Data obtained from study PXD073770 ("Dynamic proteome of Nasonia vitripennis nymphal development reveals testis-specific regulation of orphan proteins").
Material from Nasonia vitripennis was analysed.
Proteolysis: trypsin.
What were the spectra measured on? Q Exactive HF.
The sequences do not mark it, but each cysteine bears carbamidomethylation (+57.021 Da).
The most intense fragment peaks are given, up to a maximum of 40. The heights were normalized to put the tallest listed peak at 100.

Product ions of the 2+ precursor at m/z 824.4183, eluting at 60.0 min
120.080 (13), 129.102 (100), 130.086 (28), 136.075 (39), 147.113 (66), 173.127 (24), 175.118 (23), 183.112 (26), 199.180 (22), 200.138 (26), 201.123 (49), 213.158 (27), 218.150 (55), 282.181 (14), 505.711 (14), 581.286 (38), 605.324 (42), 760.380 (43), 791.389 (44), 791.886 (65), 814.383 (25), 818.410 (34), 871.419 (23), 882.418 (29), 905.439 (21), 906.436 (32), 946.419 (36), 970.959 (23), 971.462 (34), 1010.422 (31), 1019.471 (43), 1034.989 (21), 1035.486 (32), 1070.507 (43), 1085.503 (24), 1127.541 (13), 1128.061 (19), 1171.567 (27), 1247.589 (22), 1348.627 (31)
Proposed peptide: VTVTDINDNAPVFDK
Chance of being right: 0.99
Modified residues: none
Formula: C72H114N18O26
Monoisotopic mass: 1646.8152 Da
Intensity explained: 36%
Cleavages seen: 7 of 14
Observed mass: 1646.822 Da
Matched peaks: 147.113 [y1] | 605.324 [y5] | 905.439 [y8] | 1019.471 [y9] | 1247.589 [y11] | 1348.627 [y12] | 201.123 [b2] | 129.102 [y1-H2O] | 130.086 [y1-NH3] | 183.112 [b2-H2O] | 282.181 [b3-H2O] | 173.127 [a2] | 120.080 [Imm-F]